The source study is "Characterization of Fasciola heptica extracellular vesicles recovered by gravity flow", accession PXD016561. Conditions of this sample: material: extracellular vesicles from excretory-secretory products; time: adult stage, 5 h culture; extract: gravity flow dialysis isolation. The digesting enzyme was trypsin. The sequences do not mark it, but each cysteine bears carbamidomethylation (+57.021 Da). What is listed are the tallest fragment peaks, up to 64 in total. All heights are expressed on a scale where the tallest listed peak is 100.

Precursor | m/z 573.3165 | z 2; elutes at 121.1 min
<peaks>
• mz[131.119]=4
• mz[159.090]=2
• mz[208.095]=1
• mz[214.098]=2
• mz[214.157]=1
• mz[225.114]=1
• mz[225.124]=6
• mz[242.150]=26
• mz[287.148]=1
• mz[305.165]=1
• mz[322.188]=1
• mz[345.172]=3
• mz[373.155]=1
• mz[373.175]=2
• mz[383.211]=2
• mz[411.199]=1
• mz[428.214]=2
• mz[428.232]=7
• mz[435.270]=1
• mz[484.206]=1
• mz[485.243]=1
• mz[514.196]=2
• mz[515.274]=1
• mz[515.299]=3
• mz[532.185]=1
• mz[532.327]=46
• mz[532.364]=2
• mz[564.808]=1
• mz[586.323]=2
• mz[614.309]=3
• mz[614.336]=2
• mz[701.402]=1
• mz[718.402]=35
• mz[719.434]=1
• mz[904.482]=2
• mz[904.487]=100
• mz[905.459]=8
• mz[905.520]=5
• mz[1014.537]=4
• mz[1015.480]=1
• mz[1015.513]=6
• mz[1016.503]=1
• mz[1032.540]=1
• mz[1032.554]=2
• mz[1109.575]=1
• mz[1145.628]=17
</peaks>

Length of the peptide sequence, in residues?
Residues: 8.

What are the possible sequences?
LQWWPIFR
Confidence in the match: 0.99

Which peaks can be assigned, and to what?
{"159.090": "immonium W", "214.157": "a(2)", "225.124": "b(2)-NH3", "242.150": "b(2)", "305.165": "y(2)-NH3", "322.188": "y(2)", "411.199": "b(3)-NH3", "428.232": "b(3)", "435.270": "y(3)", "515.299": "y(4)-NH3", "532.327": "y(4)", "564.808": "precursor-NH3++", "614.309": "b(4)", "718.402": "y(5)", "904.482": "y(6)", "1015.513": "y(7)-NH3", "1032.540": "y(7)", "1145.628": "precursor"}

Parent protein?
Otoferlin (D915_003628, A0A4E0S279), residues 1015 to 1022.

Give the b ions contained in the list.
b2, b3 and b4.

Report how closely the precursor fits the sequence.
With a calculated m/z of 573.3164, the error comes to +0.2 ppm.